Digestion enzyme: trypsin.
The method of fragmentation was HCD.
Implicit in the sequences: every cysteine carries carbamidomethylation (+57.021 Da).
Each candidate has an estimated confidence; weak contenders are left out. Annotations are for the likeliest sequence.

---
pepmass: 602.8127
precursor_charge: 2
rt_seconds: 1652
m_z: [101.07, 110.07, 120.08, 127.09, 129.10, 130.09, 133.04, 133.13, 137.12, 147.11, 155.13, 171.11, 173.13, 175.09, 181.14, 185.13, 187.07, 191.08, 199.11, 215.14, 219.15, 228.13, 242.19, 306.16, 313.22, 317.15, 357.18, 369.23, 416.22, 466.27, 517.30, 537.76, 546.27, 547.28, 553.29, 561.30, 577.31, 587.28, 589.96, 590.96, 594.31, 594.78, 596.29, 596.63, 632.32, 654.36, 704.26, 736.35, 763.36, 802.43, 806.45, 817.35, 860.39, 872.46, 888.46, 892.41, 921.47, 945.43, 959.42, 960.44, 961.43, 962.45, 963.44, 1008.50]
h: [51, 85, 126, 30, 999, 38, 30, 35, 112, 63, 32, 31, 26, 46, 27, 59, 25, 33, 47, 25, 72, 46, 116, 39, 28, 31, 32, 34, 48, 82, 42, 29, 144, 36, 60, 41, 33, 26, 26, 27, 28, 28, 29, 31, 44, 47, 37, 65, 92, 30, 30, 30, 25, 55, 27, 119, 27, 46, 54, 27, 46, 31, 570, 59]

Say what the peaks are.
y1: 147.11
y4: 517.30
y5: 632.32
y6: 763.36
y7: 892.41
y8: 963.44
y9++: 546.27
b2: 242.19
b3: 313.22
b8: 945.43
y1-H2O: 129.10
y1-NH3: 130.09
y9-NH3++: 537.76
immonium Q: 101.07

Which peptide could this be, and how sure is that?
LKAEMDEQIK
Assignment confidence: confident

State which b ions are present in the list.
b2, b3 and b8.

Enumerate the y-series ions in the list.
y1, y4, y5, y6, y7, y8 and y9.

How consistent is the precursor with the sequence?
Expected m/z 602.8157; deviation -5.0 ppm.

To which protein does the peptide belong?
Golgin subfamily A member 4 (GOLGA4, Q13439), residues 433 to 442.